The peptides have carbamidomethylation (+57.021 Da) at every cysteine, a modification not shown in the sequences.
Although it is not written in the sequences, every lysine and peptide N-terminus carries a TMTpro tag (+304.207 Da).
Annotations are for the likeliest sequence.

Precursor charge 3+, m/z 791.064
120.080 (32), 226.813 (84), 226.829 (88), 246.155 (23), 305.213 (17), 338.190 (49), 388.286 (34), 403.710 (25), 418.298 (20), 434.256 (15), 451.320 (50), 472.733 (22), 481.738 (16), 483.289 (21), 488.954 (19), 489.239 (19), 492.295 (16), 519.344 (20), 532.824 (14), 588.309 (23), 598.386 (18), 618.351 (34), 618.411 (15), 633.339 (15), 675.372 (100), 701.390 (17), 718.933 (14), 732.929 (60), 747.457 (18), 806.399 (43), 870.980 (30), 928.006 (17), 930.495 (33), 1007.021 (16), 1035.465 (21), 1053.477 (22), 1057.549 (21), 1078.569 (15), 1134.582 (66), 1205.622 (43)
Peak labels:
246.155,y2
489.239,y4
588.309,y5
701.390,y6
930.495,y8
1134.582,y10
1205.622,y11
618.351,b3
675.372,b4
1053.477,b7
1035.465,b7-18
120.080,immonium F
305.213,whole tag
Proposed sequence: NAQGMCSLAGFTQIVNEAR 0.99
PTMs: only the fixed ones; Calculated mass: 2370.1745 Da; Matched intensity: 37%; Bond coverage: 10 of 18; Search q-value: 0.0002; Observed mass: 2370.170 Da

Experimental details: For digestion, trypsin was used. Data were collected on Orbitrap Fusion Lumos.